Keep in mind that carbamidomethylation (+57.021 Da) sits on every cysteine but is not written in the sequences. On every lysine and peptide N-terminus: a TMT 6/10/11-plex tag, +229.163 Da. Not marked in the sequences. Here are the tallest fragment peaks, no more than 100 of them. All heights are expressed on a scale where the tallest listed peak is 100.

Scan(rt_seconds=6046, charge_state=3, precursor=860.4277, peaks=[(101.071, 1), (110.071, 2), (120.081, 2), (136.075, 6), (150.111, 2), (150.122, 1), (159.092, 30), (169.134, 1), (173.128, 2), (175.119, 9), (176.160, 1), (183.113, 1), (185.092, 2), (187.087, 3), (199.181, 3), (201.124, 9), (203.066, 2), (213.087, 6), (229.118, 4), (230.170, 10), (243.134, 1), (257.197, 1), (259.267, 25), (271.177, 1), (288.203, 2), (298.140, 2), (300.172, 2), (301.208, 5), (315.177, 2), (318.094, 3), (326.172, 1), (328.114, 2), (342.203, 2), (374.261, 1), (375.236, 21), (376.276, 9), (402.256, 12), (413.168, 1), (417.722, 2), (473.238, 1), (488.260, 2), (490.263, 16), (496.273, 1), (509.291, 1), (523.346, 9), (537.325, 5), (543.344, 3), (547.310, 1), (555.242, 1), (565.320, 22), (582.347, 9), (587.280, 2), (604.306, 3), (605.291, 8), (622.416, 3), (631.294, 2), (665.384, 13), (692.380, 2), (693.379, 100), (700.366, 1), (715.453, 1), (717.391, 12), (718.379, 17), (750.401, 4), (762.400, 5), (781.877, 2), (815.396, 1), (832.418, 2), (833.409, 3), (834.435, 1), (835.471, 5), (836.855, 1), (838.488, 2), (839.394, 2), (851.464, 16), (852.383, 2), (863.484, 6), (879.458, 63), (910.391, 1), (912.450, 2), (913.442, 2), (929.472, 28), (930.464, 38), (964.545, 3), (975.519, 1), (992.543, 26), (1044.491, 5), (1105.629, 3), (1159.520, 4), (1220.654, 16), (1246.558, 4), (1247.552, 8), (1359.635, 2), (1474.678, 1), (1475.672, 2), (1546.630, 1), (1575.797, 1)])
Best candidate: ATYQWLIDISDDPDLNDSLR (90%)
Modifications: only the fixed ones
Formula: C111[13C]4H176N27[15N]O39
Precursor error: -5.5 ppm
Intensity explained: 71%
Cleavages seen: 19 of 19
Source protein: Protein CotJC (cotJC, Q45538)
Stretches of unproven order: none
Marked peaks:
y1+: 175.119
y2+: 288.203
y3+: 375.236
y4+: 490.263
y5+: 604.306
y6+: 717.391
y7+: 832.418
y8+: 929.472
y9+: 1044.491
y10+: 1159.520
y11+: 1246.558
y12+: 1359.635
y13+: 1474.678
b1+: 301.208
b2+: 402.256
b3+: 565.320
b4+: 693.379
b5+: 879.458
b6+: 992.543
b7+: 1105.629
b8+: 1220.654
y2-NH3+: 271.177
y4-NH3+: 473.238
y5-NH3+: 587.280
y6-NH3+: 700.366
y7-NH3+: 815.396
y8-NH3+: 912.450
b3-H2O+: 547.310
b6-NH3+: 975.519
a2+: 374.261
a3+: 537.325
a4+: 665.384
a5+: 851.464
a6+: 964.545
internal-IS-CO: 173.128
internal-IS-H2O: 183.113
internal-DP-CO: 185.092
internal-IS: 201.124
internal-SD: 203.066
internal-DP: 213.087
internal-ID: 229.118
internal-WL: 300.172
internal-SDD: 318.094
internal-PDL: 326.172
internal-DDP: 328.114
internal-LID: 342.203
internal-PDLND: 555.242
Imm-Q: 101.071
Imm-Y: 136.075
Imm-W: 159.092
tag ion: 230.170

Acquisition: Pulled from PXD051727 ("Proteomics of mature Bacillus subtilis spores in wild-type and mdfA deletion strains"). Source species: Bacillus subtilis PY79. Recorded for this sample: strain: PY79; material: mature spores; extract: high pH reversed-phase peptide fraction; fraction: 2. Enzyme: trypsin. The experiment used Orbitrap Fusion as its mass spectrometer.